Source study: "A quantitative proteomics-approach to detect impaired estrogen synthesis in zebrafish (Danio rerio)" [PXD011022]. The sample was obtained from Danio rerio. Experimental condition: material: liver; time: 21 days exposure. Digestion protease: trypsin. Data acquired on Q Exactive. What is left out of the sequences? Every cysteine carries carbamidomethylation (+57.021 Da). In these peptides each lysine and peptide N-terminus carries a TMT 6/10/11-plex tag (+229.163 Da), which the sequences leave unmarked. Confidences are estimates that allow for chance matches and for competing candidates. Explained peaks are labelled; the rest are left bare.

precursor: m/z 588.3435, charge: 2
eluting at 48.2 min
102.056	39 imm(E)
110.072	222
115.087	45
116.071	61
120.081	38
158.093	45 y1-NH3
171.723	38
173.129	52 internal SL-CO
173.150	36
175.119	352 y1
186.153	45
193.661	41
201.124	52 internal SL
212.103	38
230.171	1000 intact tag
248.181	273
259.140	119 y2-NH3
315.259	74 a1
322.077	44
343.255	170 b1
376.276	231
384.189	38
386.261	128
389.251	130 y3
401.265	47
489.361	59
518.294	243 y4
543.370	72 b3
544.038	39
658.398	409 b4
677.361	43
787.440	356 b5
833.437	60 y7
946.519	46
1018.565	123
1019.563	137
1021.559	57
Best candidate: LSLDELTR (very strong)
Modified residues: only the fixed ones | Theoretical neutral mass: 1174.6760 Da | Cleavages seen: 5 of 7 | From protein: Sodium/potassium-transporting ATPase subunit alpha (atp1a1a.1, Q9DGL6) | Location: 49-56 | Organism: Danio rerio | Neutral mass: 1174.672 Da